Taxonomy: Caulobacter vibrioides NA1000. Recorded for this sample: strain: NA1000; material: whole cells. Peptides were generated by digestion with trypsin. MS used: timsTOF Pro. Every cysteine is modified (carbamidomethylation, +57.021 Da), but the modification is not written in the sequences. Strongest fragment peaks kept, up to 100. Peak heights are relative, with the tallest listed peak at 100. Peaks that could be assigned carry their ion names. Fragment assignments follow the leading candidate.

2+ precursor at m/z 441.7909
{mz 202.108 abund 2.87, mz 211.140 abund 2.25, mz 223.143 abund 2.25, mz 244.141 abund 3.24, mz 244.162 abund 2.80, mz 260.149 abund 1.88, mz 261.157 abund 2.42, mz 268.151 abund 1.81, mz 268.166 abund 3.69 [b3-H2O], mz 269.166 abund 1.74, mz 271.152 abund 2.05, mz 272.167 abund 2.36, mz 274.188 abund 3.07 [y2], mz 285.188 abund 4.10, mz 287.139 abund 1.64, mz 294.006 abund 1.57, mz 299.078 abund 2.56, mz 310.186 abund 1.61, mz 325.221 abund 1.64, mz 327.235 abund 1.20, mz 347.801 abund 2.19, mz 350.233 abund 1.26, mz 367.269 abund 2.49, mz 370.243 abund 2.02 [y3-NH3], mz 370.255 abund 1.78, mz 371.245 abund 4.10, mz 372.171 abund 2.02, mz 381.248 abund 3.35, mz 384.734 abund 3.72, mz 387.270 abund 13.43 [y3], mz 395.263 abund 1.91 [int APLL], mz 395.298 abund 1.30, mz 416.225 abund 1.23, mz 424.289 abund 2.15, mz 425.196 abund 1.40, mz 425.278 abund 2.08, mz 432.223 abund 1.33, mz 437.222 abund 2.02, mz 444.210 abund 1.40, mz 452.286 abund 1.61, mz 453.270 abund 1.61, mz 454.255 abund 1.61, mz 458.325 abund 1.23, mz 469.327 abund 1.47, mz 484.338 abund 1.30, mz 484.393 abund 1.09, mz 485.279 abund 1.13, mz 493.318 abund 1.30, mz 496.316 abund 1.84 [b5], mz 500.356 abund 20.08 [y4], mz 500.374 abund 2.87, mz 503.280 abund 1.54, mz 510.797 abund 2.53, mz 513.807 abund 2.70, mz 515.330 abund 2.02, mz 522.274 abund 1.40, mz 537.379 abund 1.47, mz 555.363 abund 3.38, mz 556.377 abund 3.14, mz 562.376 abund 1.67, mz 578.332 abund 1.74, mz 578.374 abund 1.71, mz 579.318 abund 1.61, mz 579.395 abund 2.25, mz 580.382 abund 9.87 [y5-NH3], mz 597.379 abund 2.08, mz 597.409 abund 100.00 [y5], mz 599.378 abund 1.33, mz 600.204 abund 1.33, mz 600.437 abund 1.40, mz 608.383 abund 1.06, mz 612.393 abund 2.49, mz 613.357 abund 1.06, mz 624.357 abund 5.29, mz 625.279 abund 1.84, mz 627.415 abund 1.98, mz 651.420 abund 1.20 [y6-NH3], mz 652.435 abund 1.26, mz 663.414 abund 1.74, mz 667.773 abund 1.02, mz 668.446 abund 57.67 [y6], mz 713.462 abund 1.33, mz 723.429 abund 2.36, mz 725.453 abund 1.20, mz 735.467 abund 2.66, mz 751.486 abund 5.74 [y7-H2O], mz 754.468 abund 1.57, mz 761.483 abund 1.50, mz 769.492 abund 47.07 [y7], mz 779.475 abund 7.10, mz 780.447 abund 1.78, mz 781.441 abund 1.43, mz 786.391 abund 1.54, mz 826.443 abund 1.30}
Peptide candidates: {"LTAPLLVR": 0.99}
Formula: C41H75N11O10
Theoretical neutral mass: 881.5698 Da
Error: -2.9 ppm
Explained intensity: 62%
Cleavages seen: 6 of 7
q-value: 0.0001
From protein: LPS export ABC transporter periplasmic protein LptC (CCNA_01226, A0A0H3C7M2)
Residues: 106-113
Species: Caulobacter vibrioides
Measured neutral mass: 881.567 Da
Order not shown by the fragments: V7-R8